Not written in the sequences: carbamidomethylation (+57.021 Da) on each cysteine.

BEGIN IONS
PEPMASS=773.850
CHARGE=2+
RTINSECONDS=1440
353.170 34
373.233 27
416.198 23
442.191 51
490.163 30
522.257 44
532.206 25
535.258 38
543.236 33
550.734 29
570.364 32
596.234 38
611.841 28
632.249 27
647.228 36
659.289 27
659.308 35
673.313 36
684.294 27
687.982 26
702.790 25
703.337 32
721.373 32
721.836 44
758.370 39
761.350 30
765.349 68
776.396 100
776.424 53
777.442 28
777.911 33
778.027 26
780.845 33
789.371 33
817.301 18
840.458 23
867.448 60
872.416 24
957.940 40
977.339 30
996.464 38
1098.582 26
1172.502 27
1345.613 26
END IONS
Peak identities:
- 570.364: y5
- 867.448: y7
- 1345.613: y11
- 673.313: y11 2+
- 817.301: b7
- 977.339: b8
Possible identities:
- NSEGEYHCPVLNK - strong, 90%
Mods: only the fixed ones | Chemical formula: C65H99N19O23S | Monoisotopic mass: 1545.6882 Da | Explained intensity: 13% | Precursor neutral mass: 1545.685 Da | Order taken from the database: N1-S2, E3-Y6, P9-K13

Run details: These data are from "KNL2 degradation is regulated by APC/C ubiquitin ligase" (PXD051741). The sample is from Arabidopsis thaliana. Digest: trypsin. Analysis was carried out on maXis.